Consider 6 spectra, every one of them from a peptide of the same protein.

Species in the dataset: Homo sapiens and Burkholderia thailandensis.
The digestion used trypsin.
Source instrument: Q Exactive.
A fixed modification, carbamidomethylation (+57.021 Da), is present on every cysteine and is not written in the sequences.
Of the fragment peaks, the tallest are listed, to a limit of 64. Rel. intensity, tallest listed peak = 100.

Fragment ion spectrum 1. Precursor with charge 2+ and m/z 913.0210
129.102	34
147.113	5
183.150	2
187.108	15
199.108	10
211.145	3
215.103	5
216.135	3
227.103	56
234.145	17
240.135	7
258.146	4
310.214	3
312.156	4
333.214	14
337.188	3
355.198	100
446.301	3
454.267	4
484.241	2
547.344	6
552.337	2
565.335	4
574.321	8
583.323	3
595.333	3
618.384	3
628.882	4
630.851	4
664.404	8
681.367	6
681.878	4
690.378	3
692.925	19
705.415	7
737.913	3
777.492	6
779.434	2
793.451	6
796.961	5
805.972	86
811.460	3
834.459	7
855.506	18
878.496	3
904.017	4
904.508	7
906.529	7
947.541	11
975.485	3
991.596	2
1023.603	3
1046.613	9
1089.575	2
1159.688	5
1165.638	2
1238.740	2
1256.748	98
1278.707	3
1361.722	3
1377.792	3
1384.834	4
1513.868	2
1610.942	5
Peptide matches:
1. DVPEKPIVIESATIVSK (0.99)
Fragment assignments: 129.10 y1-H2O, 147.11 y1, 183.15 internal-PI-CO, 187.11 a2, 199.11 internal-PE-CO, 211.15 internal-PI, 215.10 b2, 216.14 y2-H2O, 227.10 internal-PE, 234.15 y2, 240.14 internal-EK-H2O, 258.15 internal-EK, 310.21 internal-PIV, 312.16 b3, 333.21 y3, 337.19 internal-PEK-H2O, 355.20 internal-PEK, 446.30 y4, 454.27 internal-VPEK, 547.34 y5, 552.34 internal-PIVIE, 565.34 internal-PEKPI, 595.33 b11-H2O++, 618.38 y6, 628.88 y12++, 630.85 b12-H2O++, 664.40 internal-PEKPIV, 681.37 b13-H2O++, 690.38 b13++, 692.93 y13++, 705.42 y7, 737.91 b14-H2O++, 779.43 b7, 796.96 y15-H2O++, 805.97 y15++, 834.46 y8, 855.51 y16++, 878.50 b8, 904.02 parent-H2O++, 904.51 parent-NH3++, 947.54 y9, 1046.61 y10, 1159.69 y11, 1238.74 y12-H2O, 1256.75 y12, 1278.71 b12, 1361.72 b13-H2O, 1384.83 y13, 1610.94 y15

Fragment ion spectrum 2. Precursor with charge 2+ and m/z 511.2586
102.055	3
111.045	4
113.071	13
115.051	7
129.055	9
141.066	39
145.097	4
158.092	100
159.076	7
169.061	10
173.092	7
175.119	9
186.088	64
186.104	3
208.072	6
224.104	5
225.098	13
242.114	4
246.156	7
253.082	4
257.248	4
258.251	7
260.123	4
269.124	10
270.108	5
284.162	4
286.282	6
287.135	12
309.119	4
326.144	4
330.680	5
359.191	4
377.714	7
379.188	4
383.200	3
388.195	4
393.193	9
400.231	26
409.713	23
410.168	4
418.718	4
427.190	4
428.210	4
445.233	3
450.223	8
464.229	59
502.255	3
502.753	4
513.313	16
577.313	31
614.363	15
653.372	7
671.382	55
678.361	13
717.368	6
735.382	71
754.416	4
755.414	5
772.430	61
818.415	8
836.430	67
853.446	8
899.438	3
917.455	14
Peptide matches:
1. NATGTIAM(ox)AR (0.99)
Fragment assignments: 141.07 internal-TG-H2O, 145.10 internal-AT-CO, 158.09 a2, 159.08 internal-TG, 169.06 b2-NH3, 173.09 internal-AT, 175.12 y1, 186.09 b2, 242.11 internal-TGT-H2O, 246.16 y2, 260.12 internal-TGT, 269.12 b3-H2O, 270.11 b3-NH3, 287.14 b3, 326.14 b4-H2O, 330.68 y6-H2O++, 359.19 y7-H2O++, 393.19 y3, 400.23 y4-CH4SO, 409.71 y8-H2O++, 418.72 y8++, 427.19 b5-H2O, 445.23 y9-H2O++, 464.23 y4, 502.26 parent-H2O++, 502.75 parent-H2O++ isotope, 513.31 y5-CH4SO, 577.31 y5, 614.36 y6-CH4SO, 671.38 y7-CH4SO, 678.36 y6, 717.37 y7-H2O, 735.38 y7, 772.43 y8-CH4SO, 818.42 y8-H2O, 836.43 y8

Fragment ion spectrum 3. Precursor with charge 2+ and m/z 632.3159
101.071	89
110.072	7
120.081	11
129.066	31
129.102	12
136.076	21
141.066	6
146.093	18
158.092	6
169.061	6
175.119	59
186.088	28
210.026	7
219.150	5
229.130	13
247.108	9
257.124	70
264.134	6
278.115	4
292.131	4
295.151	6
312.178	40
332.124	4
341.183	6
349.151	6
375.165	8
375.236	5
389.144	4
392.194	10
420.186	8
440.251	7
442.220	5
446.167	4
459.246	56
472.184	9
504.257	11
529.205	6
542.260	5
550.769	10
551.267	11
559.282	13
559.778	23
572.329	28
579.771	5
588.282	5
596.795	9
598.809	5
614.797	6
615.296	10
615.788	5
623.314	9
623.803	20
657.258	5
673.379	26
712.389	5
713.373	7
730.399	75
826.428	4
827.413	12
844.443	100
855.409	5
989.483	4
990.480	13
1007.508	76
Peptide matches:
1. AGQYNGTIFHR (0.99)
Fragment assignments: 101.07 a2, 110.07 immonium H, 120.08 immonium F, 129.07 b2, 136.08 immonium Y, 158.09 y1-NH3, 175.12 y1, 186.09 internal-GQ, 229.13 a3, 257.12 b3, 264.13 internal-QY-CO, 278.12 internal-YN, 292.13 internal-QY, 295.15 y2-NH3, 312.18 y2, 349.15 internal-GQY, 392.19 a4, 420.19 b4, 442.22 y3-NH3, 459.25 y3, 504.26 y8++, 559.28 y9-H2O++, 559.78 y9-NH3++, 572.33 y4, 588.28 y10-NH3++, 596.80 y10++, 623.31 parent-H2O++, 623.80 parent-NH3++, 673.38 y5, 712.39 y6-H2O, 713.37 y6-NH3, 730.40 y6, 826.43 y7-H2O, 827.41 y7-NH3, 844.44 y7, 990.48 y8-NH3, 1007.51 y8

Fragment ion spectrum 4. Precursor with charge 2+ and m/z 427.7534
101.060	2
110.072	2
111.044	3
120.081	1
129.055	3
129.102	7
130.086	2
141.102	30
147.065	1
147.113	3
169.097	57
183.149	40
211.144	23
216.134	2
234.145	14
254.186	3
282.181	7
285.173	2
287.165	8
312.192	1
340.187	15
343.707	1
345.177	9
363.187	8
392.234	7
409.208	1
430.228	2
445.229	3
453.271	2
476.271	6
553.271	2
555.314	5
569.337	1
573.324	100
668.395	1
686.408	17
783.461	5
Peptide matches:
1. APIPLESK (0.99)
Fragment assignments: 129.10 y1-H2O, 130.09 y1-NH3, 141.10 a2, 147.11 y1, 169.10 b2, 183.15 internal-PI-CO, 211.14 internal-PI, 216.13 y2-H2O, 234.15 y2, 254.19 a3, 282.18 b3, 287.17 y5++, 340.19 internal-PLE, 343.71 y6++, 345.18 y3-H2O, 363.19 y3, 392.23 y7++, 453.27 internal-IPLE, 476.27 y4, 555.31 y5-H2O, 573.32 y5, 668.40 y6-H2O, 686.41 y6, 783.46 y7

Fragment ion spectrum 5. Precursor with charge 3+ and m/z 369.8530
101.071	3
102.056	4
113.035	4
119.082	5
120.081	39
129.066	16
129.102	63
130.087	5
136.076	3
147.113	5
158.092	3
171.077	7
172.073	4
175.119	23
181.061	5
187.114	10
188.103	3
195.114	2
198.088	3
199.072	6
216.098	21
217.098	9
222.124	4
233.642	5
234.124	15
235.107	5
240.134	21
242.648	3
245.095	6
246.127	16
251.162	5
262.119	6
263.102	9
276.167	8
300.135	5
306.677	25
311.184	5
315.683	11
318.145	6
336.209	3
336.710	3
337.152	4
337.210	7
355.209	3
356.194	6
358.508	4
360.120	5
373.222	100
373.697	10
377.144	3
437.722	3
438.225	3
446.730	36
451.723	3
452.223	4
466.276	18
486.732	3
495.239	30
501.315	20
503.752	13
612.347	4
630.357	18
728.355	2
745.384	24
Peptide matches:
1. TNFDEKPTR (0.99)
Fragment assignments: 102.06 immonium E, 120.08 immonium F, 158.09 y1-NH3, 175.12 y1, 187.11 y3++, 188.10 a2, 198.09 b2-H2O, 199.07 b2-NH3, 216.10 b2, 234.12 internal-NF-CO, 235.11 internal-FD-CO, 242.65 y4-NH3++, 251.16 y4++, 262.12 internal-NF, 263.10 internal-FD, 276.17 y2, 306.68 y5-H2O++, 315.68 y5++, 355.21 y3-H2O, 356.19 y3-NH3, 373.22 y3, 377.14 internal-NFD, 437.72 y7-H2O++, 446.73 y7++, 495.24 y8-NH3++, 501.32 y4, 503.75 y8++, 612.35 y5-H2O, 630.36 y5, 728.36 y6-NH3, 745.38 y6

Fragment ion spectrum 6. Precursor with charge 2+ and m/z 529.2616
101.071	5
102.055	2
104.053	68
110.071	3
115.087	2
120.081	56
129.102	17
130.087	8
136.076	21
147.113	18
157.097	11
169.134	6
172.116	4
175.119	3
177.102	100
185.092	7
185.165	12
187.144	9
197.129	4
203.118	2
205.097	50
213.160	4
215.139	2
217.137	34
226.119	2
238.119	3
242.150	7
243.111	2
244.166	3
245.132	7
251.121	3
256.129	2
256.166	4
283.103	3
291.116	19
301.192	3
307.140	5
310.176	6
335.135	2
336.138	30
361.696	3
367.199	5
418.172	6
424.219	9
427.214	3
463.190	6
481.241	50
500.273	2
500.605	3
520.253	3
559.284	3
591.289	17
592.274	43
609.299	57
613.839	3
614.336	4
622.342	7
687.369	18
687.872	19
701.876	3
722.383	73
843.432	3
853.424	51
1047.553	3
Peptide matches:
1. GFMIQGGGYK (0.99)
Fragment assignments: 101.07 immonium Q, 104.05 immonium M, 120.08 immonium F, 129.10 y1-H2O, 130.09 y1-NH3, 136.08 immonium Y, 147.11 y1, 177.10 a2, 205.10 b2, 217.14 internal-MI-CO, 242.15 internal-IQ, 243.11 internal-QGG, 245.13 internal-MI, 310.18 y2, 335.14 internal-GGGY, 336.14 b3, 361.70 y7++, 367.20 y3, 424.22 y4, 427.21 y8++, 481.24 y5, 520.25 parent-H2O++, 592.27 y6-NH3, 609.30 y6, 722.38 y7, 853.42 y8

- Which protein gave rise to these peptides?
  Peptidyl-prolyl cis-trans isomerase (C7S16_1275, A0AAW9D422, Burkholderia thailandensis).

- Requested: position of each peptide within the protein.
  AGQYNGTIFHR (61-71), GFMIQGGGYK (75-84), TNFDEKPTR (85-93), APIPLESK (94-101), NATGTIAMAR (106-115), DVPEKPIVIESATIVSK (175-191).

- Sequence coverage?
  The sequence coverage is 65 of 191 residues, equal to 34%.